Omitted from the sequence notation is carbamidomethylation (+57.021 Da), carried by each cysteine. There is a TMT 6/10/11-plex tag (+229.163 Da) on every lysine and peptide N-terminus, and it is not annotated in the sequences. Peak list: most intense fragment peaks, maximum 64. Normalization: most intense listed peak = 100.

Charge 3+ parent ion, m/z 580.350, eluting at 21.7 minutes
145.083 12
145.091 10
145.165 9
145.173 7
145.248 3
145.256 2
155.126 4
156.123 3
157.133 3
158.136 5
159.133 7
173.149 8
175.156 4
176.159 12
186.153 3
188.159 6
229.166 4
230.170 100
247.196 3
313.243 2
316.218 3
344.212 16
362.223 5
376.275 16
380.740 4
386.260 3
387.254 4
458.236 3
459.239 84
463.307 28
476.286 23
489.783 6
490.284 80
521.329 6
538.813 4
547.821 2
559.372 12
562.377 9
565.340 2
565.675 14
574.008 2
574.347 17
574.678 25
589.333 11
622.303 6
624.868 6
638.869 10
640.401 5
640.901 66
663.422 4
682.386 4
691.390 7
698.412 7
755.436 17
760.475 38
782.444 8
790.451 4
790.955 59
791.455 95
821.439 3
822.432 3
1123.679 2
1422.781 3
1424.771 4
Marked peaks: 376.28 -> y1, 463.31 -> y2, 562.38 -> y3, 663.42 -> y4, 760.48 -> y5, 380.74 -> y5++, 559.37 -> y6++, 640.90 -> y7++, 698.41 -> y8++, 344.21 -> b1, 459.24 -> b2, 622.30 -> b3, 490.28 -> b4++, 538.81 -> b5++, 589.33 -> b6++, 638.87 -> b7++, 682.39 -> b8++, 316.22 -> a1, 574.35 -> parent-H2O+++, 521.33 -> YK internal, 230.17 -> intact tag, 574.68 -> parent-H2O+++ 13C
Candidate: NDYKPTVSK
ID confidence: very strong
Mods: only the fixed ones
Matched intensity: 59%
Cleavages seen: 8 of 8
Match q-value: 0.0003
Measured neutral mass: 1738.028 Da

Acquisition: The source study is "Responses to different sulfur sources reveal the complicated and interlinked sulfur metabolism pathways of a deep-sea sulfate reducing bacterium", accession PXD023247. Species sampled: Oceanidesulfovibrio marinus. Recorded for this sample: run type: fraction series; strain: CS1; material: cells. Proteins were digested with trypsin. Acquisition: HCD on Q Exactive Plus.